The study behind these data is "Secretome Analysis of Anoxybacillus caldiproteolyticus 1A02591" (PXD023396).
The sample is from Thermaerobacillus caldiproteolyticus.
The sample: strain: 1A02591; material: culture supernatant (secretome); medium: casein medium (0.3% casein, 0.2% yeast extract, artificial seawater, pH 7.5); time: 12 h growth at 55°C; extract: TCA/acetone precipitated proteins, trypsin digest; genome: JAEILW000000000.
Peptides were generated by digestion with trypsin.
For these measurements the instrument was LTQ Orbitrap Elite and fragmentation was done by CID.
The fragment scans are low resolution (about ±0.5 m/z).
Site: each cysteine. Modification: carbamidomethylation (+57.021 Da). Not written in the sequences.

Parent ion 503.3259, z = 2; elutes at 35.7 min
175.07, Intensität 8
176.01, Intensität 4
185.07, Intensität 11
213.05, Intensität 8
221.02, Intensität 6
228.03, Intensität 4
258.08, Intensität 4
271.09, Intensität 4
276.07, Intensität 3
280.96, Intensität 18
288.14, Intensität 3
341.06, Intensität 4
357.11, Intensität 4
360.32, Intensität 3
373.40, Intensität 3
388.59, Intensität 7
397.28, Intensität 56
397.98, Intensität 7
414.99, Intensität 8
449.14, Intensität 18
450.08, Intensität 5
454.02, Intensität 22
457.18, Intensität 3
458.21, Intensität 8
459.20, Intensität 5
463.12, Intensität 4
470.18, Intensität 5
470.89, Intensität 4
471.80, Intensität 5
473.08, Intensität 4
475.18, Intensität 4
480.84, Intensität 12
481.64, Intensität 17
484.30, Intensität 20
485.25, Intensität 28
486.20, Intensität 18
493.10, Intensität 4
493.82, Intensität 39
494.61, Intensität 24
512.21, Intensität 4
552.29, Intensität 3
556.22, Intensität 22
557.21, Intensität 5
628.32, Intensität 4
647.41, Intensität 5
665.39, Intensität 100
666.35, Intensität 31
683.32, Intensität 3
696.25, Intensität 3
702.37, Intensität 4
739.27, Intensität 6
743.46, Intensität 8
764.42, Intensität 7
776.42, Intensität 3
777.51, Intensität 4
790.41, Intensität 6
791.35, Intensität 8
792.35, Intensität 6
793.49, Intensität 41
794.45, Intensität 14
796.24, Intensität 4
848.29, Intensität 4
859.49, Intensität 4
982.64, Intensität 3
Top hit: VIKPNPPIK
Match confidence: 98%
Calculated monoisotopic mass: 1004.6383 Da
Precursor mass error: -1.0 ppm
Intensity explained: 42%
Cleavages seen: 5 of 8
Source protein: 7,8-dihydroneopterin aldolase (HNR31_003549, A0A7W0C111)
Protein's organism: Thermaerobacillus caldiproteolyticus
Measured neutral mass: 1004.637 Da
Peaks accounted for:
175.07, Intensität 8 <none>
176.01, Intensität 4 <none>
185.07, Intensität 11 <a2>
213.05, Intensität 8 <b2>
221.02, Intensität 6 <none>
228.03, Intensität 4 <none>
258.08, Intensität 4 <none>
271.09, Intensität 4 <none>
276.07, Intensität 3 <none>
280.96, Intensität 18 <none>
288.14, Intensität 3 <none>
341.06, Intensität 4 <b3>
357.11, Intensität 4 <y3>
360.32, Intensität 3 <none>
373.40, Intensität 3 <none>
388.59, Intensität 7 <none>
397.28, Intensität 56 <y7^2+>
397.98, Intensität 7 <none>
414.99, Intensität 8 <none>
449.14, Intensität 18 <none>
450.08, Intensität 5 <none>
454.02, Intensität 22 <y8^2+ or y4>
457.18, Intensität 3 <none>
458.21, Intensität 8 <none>
459.20, Intensität 5 <none>
463.12, Intensität 4 <none>
470.18, Intensität 5 <none>
470.89, Intensität 4 <none>
471.80, Intensität 5 <none>
473.08, Intensität 4 <none>
475.18, Intensität 4 <none>
480.84, Intensität 12 <none>
481.64, Intensität 17 <none>
484.30, Intensität 20 <none>
485.25, Intensität 28 <none>
486.20, Intensität 18 <none>
493.10, Intensität 4 <none>
493.82, Intensität 39 <none>
494.61, Intensität 24 <none>
512.21, Intensität 4 <none>
552.29, Intensität 3 <b5>
556.22, Intensität 22 <none>
557.21, Intensität 5 <none>
628.32, Intensität 4 <none>
647.41, Intensität 5 <none>
665.39, Intensität 100 <y6>
666.35, Intensität 31 <y6 iso1>
683.32, Intensität 3 <none>
696.25, Intensität 3 <none>
702.37, Intensität 4 <none>
739.27, Intensität 6 <none>
743.46, Intensität 8 <none>
764.42, Intensität 7 <none>
776.42, Intensität 3 <y7-NH3>
777.51, Intensität 4 <none>
790.41, Intensität 6 <none>
791.35, Intensität 8 <none>
792.35, Intensität 6 <none>
793.49, Intensität 41 <y7>
794.45, Intensität 14 <y7 iso1>
796.24, Intensität 4 <none>
848.29, Intensität 4 <none>
859.49, Intensität 4 <b8>
982.64, Intensität 3 <none>